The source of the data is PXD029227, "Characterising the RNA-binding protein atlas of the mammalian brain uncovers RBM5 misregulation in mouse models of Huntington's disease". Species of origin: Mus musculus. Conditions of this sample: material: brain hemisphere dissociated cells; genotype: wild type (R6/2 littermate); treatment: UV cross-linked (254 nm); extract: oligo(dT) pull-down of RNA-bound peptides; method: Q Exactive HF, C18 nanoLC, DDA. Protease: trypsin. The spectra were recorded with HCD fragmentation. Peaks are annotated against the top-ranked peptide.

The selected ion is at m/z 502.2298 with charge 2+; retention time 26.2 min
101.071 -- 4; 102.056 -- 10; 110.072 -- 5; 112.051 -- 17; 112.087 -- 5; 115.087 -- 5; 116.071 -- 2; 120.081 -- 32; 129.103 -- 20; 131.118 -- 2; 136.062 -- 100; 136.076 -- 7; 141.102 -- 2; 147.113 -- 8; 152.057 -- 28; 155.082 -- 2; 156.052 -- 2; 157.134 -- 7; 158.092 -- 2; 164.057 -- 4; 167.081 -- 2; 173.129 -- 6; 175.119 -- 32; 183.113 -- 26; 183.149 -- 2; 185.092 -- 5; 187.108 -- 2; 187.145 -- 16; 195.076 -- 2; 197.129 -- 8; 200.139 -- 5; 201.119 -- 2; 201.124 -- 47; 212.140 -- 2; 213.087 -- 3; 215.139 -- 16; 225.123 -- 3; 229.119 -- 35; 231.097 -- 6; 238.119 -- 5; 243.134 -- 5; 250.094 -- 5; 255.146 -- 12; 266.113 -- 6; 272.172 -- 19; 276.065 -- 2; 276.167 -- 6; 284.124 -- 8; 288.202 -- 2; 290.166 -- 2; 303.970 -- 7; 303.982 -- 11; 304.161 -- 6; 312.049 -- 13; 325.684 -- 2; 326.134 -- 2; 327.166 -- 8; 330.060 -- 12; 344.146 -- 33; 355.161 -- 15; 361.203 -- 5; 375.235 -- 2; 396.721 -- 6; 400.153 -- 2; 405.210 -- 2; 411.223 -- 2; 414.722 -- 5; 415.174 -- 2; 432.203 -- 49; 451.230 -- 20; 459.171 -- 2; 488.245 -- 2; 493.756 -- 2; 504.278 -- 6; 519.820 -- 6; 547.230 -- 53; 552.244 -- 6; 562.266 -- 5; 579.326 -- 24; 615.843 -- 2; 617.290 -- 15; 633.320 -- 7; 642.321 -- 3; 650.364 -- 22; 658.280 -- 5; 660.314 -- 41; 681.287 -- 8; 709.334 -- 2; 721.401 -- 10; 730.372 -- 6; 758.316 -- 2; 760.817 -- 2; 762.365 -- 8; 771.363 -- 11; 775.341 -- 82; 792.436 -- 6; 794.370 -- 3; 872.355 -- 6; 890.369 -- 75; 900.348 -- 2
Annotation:
R-NH3 immonium 112.087
y1-NH3+ 158.092
y1+ 175.119
a2+ 201.124
b2+ 229.119
y2-NH3+ 255.146
y2+ 272.172
int. DC(cam) 276.065
b3-H2O+ 326.134
b3+ 344.146
y3-NH3+ 415.174
y3+ 432.203
int. DDLD 459.171
y4+ 547.230
y5+ 660.314
y6-NH3+ 758.316
y6+ 775.341
y7-H2O+ 872.355
y7+ 890.369
Leading candidate: LDDLDC(cam)PR
Match confidence: very strong, 99%
Runners-up: none close
Chemical formula: C40H66N12O16S; Calculated monoisotopic mass: 1002.4440 Da; Share of listed intensity explained: 42%; Backbone bonds with an ion: 7 of 7; Taxon: Mus musculus; Observed mass: 1002.445 Da; Order not fixed by the main ion series: none